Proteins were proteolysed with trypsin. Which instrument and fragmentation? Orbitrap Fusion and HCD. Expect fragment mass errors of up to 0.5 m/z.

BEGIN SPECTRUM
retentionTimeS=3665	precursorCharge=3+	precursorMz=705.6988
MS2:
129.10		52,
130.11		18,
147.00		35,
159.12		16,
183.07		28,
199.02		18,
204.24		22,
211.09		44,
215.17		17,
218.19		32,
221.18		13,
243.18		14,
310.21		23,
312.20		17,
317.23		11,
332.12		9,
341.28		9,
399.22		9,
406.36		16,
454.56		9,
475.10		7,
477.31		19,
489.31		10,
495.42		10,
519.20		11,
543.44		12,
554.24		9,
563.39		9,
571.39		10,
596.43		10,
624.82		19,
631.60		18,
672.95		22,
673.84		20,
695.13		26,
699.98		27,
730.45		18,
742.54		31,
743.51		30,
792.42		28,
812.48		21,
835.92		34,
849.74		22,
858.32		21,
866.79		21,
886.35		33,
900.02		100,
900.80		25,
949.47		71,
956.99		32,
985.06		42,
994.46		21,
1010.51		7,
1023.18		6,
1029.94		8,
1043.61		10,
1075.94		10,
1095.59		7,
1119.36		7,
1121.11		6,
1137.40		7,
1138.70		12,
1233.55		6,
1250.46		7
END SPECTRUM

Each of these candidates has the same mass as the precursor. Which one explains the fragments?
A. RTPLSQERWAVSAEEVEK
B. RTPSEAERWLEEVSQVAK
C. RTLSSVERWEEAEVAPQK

Result: B, RTPSEAERWLEEVSQVAK.

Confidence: high
Peaks accounted for: a1 or y1-H2O (129.10), y1 (147.00), immonium W (159.12), y2 (218.19), y3 (317.23), b5-NH3 (554.24), b5 (571.39), y6 (631.60), y11++ (672.95), p-H2O+++ (699.98), b12++ or y7-H2O (742.54), b13++ (792.42), b14++ (835.92), b15++ (900.02), b16++ (949.47), b17++ (985.06), b9-H2O (1095.59)